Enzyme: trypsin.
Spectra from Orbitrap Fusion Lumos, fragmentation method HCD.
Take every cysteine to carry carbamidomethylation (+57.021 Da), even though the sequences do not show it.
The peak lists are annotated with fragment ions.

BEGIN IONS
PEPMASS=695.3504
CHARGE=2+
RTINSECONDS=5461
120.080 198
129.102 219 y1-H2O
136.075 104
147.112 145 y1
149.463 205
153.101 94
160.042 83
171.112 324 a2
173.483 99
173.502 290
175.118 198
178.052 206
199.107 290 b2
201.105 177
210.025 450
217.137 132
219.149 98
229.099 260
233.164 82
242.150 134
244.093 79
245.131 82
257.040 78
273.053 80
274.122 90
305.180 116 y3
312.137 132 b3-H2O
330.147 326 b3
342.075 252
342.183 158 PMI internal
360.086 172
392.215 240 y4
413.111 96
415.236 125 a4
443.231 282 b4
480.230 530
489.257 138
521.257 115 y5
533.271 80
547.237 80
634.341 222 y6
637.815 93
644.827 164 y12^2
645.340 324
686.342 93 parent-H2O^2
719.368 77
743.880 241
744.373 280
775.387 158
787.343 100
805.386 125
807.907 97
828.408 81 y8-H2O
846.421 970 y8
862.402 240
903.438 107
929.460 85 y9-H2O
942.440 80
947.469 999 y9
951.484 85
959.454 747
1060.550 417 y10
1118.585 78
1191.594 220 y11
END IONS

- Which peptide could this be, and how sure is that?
  TPMITPDLESGTK [0.99]

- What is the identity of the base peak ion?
  The peak at m/z 947.469 comes from y9, that is, the last 9 residues (TPDLESGTK), charge 1+.

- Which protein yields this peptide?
  Plexin-A1 (Plxna1, P70206), residues 1638 to 1650.